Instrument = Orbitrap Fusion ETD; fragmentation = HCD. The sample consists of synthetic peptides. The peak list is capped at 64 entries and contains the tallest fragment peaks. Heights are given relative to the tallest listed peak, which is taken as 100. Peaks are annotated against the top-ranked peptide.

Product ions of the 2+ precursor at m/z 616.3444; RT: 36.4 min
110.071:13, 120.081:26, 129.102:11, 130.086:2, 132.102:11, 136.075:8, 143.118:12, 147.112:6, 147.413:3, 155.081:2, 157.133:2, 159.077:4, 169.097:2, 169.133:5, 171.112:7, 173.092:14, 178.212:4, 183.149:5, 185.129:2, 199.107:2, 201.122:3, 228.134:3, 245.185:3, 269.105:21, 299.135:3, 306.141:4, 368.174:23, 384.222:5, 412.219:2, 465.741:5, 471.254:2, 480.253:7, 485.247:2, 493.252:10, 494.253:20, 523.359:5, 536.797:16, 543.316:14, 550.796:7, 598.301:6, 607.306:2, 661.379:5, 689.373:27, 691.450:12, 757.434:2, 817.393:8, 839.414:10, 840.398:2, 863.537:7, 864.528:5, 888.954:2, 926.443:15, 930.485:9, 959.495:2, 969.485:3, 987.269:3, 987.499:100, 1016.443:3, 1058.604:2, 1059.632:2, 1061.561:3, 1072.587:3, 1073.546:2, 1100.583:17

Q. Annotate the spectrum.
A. 987.50 b12+ | 689.37 b8+ | 494.25 b12++ | 1100.58 b13+ | 543.32 y6+ | 110.07 imm H | 143.12 a2+ | 132.10 y1+ | 493.25 b6+ | 930.49 b11+ | 550.80 b13++ | 171.11 b2+ | 465.74 b11++ | 661.38 a8+ | 1061.56 y12+ | 245.19 y2+ | 1072.59 a13+ | 299.14 int(PSGG) | 228.13 b3+ | 969.49 b12-H2O+ | 412.22 int(PSGGI) | 959.50 a12+ | 485.25 b12-H2O++

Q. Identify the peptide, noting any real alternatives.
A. {"GLGAGHPVPSGGIL": 0.99}

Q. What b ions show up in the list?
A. b2, b3, b6, b8, b11, b12 and b13.